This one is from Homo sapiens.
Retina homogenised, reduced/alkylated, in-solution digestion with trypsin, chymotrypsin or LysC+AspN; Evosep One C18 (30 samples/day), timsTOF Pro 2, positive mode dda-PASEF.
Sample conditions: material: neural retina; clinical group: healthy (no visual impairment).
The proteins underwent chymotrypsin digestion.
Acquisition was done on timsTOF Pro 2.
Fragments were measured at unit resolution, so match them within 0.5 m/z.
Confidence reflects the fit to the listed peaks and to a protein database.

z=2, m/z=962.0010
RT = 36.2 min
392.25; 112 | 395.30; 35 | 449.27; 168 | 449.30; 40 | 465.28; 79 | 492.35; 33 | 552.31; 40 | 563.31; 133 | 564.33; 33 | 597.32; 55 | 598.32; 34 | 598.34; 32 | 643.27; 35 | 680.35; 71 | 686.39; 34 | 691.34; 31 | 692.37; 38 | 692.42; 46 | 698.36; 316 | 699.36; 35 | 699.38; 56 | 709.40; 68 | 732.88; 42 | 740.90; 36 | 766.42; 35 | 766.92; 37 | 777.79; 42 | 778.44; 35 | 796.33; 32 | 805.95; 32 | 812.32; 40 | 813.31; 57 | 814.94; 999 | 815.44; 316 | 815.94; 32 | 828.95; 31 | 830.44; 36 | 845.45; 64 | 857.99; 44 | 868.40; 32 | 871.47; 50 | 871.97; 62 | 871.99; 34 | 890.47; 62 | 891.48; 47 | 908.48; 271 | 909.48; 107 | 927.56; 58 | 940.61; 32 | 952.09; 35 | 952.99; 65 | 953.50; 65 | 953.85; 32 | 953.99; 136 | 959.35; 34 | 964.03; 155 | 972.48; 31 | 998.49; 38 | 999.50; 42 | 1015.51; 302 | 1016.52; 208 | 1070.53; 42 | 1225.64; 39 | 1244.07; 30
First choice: AQPSVNTPLPNLQNGPIY (90%)
Elemental formula: C86H135N23O27 | Calculated monoisotopic mass: 1921.9898 Da | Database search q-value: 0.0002 | From protein: Adapter molecule crk (CRK, P46108) | Protein positions: 222-239 | Observed mass: 1921.987 Da
Fragment annotation:
  698.36 b7
  1015.51 y9
  908.48 b9
  1016.52 y9 isotope
  449.27 y4
  953.99 prec-NH3 2+
  563.31 y5
  392.25 y3
  909.48 b9 isotope
  465.28 b5-H2O
  680.35 b7-H2O
  890.47 b9-H2O
  597.32 b6
  1225.64 y11
  998.49 y9-NH3
  778.44 b8-NH3
  699.36 b7 isotope
  564.33 y5 isotope
  691.34 y6